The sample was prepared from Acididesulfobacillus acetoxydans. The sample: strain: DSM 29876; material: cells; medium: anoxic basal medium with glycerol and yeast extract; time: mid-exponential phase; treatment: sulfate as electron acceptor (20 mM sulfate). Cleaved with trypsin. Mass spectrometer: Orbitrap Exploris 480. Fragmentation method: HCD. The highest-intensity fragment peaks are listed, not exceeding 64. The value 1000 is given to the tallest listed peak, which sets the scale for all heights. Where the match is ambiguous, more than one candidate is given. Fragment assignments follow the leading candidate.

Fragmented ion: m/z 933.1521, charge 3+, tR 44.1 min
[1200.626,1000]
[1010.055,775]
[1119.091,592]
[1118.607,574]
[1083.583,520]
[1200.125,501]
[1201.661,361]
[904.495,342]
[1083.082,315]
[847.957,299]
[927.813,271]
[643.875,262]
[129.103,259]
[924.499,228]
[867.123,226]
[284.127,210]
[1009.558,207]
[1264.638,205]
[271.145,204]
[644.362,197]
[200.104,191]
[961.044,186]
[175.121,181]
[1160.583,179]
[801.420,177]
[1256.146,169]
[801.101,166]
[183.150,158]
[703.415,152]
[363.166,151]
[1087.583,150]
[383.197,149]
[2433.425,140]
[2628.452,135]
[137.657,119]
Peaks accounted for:
y1: 175.12
b3: 200.10
b4: 271.15
y11++: 643.88
y6: 703.42
y7-NH3: 801.42
y15++: 847.96
y16++: 904.50
y17++: 961.04
y19++: 1083.08
y19++ iso1: 1083.58
y20++: 1118.61
b12: 1160.58
y21++: 1200.13
y21++ iso1: 1200.63
Best match: AGAAQYADELLGHVDARLQDSLQSLR
P(correct): 0.90
Mods: none; Calculated mass: 2796.4155 Da; Explained intensity: 51%; Bond coverage: 12 of 25; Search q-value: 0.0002; Neutral mass: 2796.434 Da